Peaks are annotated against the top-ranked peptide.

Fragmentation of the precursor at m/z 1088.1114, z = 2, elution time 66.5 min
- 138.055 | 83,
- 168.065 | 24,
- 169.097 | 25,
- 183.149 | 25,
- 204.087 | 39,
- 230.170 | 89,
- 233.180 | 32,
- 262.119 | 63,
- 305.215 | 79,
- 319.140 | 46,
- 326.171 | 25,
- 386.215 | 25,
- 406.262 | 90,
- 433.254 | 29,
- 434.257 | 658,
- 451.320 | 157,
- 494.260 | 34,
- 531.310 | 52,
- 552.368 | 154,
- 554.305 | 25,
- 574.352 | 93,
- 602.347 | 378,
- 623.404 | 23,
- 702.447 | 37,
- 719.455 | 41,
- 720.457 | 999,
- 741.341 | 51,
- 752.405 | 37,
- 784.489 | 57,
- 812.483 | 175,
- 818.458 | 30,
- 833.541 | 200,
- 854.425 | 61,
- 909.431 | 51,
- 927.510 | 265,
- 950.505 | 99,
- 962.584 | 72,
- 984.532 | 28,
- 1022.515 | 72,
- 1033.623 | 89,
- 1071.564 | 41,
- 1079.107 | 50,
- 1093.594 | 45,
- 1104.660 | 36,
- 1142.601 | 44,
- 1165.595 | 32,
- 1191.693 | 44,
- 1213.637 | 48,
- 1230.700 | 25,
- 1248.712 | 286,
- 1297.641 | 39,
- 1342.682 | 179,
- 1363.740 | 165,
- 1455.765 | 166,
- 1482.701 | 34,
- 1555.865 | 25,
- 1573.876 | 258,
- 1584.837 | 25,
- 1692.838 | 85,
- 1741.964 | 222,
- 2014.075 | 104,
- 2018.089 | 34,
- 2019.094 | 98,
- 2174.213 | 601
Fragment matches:
451.320	y1
552.368	y2
623.404	y3
720.457	y4
833.541	y5
962.584	y6
1033.623	y7
1104.660	y8
1191.693	y9
1248.712	y10
1363.740	y11
1573.876	y13
1741.964	y15
434.257	b1
531.310	b2
602.347	b3
812.483	b5
927.510	b6
984.532	b7
1071.564	b8
1142.601	b9
1213.637	b10
1342.682	b11
1455.765	b12
702.447	y4-H2O
1230.700	y10-H2O
1555.865	y13-H2O
406.262	a1
574.352	a3
784.489	a5
1079.107	precursor-H2O²⁺
169.097	internal-PA
326.171	internal-PLN(+0.98)
494.260	internal-PAPLN(+0.98)
305.215	intact tag
Rank 1: (+304.21)-EPAPLN(+0.98)GSAAELPATK(+304.21)
Confidence: 0.99
Modifications: a TMTpro tag on the N-terminus, deamidation on N6 and a TMTpro tag on K16; Chemical formula: C84[13C]14H161N19[15N]4O31; Theoretical neutral mass: 2174.2080 Da; Intensity explained: 72%; Protein match: Paralemmin-1 (Palm, Q920Q0); Protein's organism: Rattus norvegicus; Order taken from the database: P4-L5

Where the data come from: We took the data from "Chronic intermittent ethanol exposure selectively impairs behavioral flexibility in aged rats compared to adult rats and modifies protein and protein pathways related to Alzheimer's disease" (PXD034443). The sample derives from Rattus norvegicus. Experimental condition: material: hippocampus; time: young adult (8 weeks old at start); tmt mix: ethanol gavage and water gavage rats; fraction: 17. Cleaved with trypsin. Instrument = Q Exactive HF.